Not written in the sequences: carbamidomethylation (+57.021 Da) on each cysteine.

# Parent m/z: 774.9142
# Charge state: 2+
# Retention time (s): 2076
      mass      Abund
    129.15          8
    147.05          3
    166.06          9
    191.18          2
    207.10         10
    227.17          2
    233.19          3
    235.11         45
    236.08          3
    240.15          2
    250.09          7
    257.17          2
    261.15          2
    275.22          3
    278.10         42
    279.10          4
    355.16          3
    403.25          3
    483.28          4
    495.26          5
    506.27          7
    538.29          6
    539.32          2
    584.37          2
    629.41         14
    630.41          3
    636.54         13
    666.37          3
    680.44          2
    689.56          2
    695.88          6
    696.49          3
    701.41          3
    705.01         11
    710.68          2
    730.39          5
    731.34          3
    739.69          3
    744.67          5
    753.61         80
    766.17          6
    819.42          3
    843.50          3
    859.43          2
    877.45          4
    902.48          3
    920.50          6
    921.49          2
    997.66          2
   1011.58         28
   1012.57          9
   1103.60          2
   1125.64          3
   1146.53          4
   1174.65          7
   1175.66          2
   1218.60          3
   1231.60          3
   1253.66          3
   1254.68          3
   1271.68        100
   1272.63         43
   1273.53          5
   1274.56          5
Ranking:
  (+43.01)-PHPYPALTPEQKK [good]
Formula: C71H109N19O20; Theoretical neutral mass: 1547.8096 Da; Backbone bonds with an ion: 10 of 12; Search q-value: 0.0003; Protein match: Fructose-bisphosphate aldolase A (Aldoa, P05064); Protein positions: 2-14; Species: Mus musculus; Measured neutral mass: 1547.814 Da
Fragment annotation: 147.05 is y1, 275.22 is y2, 403.25 is y3, 629.41 is y5, 730.39 is y6, 843.50 is y7, 1011.58 is y9, 506.27 is y9 2+, 1174.65 is y10, 1271.68 is y11, 636.54 is y11 2+, 705.01 is y12 2+, 278.10 is b2, 538.29 is b4, 819.42 is b7, 920.50 is b8, 1146.53 is b10, 1274.56 is b11, 129.15 is y1-H2O, 257.17 is y2-H2O, 1253.66 is y11-H2O, 902.48 is b8-H2O, 250.09 is a2, 539.32 is b4 M+1, 630.41 is y5 M+1, 731.34 is y6 M+1, 921.49 is b8 M+1, 1012.57 is y9 M+1, 1175.66 is y10 M+1, 1272.63 is y11 M+1

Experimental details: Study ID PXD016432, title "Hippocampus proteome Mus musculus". The origin of the sample is Mus musculus. Digestion was done with trypsin. How were the spectra acquired? On Orbitrap Fusion ETD, using HCD. Fragment m/z values are accurate only to about 0.5.